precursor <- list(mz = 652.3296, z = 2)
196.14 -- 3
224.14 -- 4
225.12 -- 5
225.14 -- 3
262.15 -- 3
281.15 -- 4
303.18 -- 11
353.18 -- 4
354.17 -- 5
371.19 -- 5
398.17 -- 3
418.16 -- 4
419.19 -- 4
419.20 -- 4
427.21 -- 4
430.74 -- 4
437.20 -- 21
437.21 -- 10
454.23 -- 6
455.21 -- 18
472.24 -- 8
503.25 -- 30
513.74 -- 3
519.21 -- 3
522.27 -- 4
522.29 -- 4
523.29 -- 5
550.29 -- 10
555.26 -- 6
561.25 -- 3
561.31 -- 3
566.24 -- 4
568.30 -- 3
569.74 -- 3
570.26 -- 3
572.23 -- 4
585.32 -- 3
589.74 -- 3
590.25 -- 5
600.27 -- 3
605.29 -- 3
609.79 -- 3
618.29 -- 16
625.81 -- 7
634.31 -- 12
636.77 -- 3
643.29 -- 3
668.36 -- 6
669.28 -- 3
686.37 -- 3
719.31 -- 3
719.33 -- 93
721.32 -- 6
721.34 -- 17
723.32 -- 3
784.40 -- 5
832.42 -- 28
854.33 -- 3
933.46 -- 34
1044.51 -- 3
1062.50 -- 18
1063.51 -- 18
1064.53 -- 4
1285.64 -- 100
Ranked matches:
1. QLETITDAEQR | 99%
Mods: none
Cleavages seen: 7 of 10
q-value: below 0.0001
Source protein: HEAT repeat domain-containing protein (CCNA_02636, A0A0H3CB19)
Precursor neutral mass: 1302.645 Da
Stretches of unproven order: Q1-L2, A8-E9, Q10-R11
Peak assignments: 303.18 = y2; 503.25 = y4; 618.29 = y5; 719.33 = y6; 832.42 = y7; 933.46 = y8; 1062.50 = y9; 371.19 = b3; 472.24 = b4; 585.32 = b5; 686.37 = b6; 600.27 = y5-H2O; 1044.51 = y9-H2O; 224.14 = b2-H2O; 225.12 = b2-NH3; 353.18 = b3-H2O; 354.17 = b3-NH3; 454.23 = b4-H2O; 455.21 = b4-NH3; 568.30 = b5-NH3; 668.36 = b6-H2O; 1063.51 = y9 isotope

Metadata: The origin of the sample is Caulobacter vibrioides NA1000. Recorded for this sample: strain: NA1000; material: whole cells. Digest: trypsin. Recorded on timsTOF Pro.